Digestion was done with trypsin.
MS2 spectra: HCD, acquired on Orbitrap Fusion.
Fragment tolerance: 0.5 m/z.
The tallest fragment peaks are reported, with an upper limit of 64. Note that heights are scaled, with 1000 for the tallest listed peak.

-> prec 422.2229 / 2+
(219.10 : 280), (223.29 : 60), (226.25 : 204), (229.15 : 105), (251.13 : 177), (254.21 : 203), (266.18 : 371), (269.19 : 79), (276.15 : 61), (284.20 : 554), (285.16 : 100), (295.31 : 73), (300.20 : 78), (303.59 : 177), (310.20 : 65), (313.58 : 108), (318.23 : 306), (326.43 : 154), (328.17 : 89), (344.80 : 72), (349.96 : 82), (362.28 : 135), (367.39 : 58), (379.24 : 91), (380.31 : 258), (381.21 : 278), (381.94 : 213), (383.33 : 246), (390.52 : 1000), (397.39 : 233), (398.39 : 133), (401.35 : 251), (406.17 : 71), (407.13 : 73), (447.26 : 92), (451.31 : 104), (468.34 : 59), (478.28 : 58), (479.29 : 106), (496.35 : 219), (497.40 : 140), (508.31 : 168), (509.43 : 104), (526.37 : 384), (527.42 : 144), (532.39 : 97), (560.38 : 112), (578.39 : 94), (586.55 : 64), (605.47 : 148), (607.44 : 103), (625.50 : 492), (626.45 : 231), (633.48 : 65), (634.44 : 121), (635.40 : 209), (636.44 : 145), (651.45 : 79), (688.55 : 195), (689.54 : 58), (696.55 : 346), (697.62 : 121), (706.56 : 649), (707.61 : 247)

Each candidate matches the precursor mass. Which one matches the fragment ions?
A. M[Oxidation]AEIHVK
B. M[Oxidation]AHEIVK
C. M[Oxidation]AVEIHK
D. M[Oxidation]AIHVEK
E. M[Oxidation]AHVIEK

M[Oxidation]AVEIHK (C). b and y ions matched in the spectrum: 7 for A, 5 for B, 10 for C, 7 for D and 7 for E.

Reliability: confident
Fragment ions: 284.20: y2+; 397.39: y3+; 526.37: y4+; 625.50: y5+; 696.55: y6+; 219.10: b2+; 318.23: b3+; 447.26: b4+; 560.38: b5+; 266.18: y2-H2O+; 379.24: y3-H2O+; 380.31: y3-NH3+; 300.20: b3-H2O+; 527.42: y4+ iso1; 626.45: y5+ iso1; 697.62: y6+ iso1